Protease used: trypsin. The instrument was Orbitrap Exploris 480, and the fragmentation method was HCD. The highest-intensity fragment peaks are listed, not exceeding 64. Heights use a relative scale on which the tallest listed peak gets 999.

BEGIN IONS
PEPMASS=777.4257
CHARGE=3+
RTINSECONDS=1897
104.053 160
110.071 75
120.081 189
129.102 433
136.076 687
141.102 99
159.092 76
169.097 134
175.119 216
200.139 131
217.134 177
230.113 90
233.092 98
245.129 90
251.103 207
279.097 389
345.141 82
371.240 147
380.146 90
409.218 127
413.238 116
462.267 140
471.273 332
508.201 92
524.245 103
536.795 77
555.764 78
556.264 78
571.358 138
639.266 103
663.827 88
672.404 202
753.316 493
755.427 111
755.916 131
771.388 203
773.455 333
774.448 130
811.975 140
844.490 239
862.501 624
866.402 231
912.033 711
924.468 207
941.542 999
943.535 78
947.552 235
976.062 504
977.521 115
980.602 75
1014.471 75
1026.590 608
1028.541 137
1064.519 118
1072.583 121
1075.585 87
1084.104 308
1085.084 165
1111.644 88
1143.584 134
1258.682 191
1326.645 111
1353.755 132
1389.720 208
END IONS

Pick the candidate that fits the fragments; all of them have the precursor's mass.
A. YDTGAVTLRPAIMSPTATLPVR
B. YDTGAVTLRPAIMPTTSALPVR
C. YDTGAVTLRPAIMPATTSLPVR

C
Matched b and y ions by option: 21 for A, 22 for B and 24 for C.

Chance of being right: 0.99
Annotated peaks:
y(1) +R 175.12
y(3) +PV 371.24
y(5) +SL 571.36
y(6) +T 672.40
y(7) +T 773.46
y(8) +A 844.49
y(9) +P 941.54
y(9) 2+ 471.27
y(10) +M 1072.58
y(10) 2+ 536.80
y(13) +PAI 1353.76
y(14) 2+ +R 755.43
y(15) 2+ +L 811.98
y(16) 2+ +T 862.50
y(17) 2+ +V 912.03
y(18) 2+ +A 947.55
y(19) 2+ +G 976.06
y(20) 2+ +T 1026.59
y(21) 2+ +D 1084.10
b(2) +YD 279.10
b(3) +T 380.15
b(5) +GA 508.20
b(12) 1258.68
b(13) +M 1389.72
y(9)-H2O 2+ 462.27
y(21)-NH3 2+ 1075.59
a(2) 251.10
internal PA-CO 141.10
internal PA 169.10
internal TGA 230.11
internal DTGA 345.14
imm(M) 104.05
imm(Y) 136.08
Likely interfering peptide: MGVKEGTPFKKPIVEFSYKDDSLGDPFINDDYAR, 5+, precursor 776.59. Ions: y(3) 409.22, y(4) 524.25, y(6) 753.32, y(7) 866.40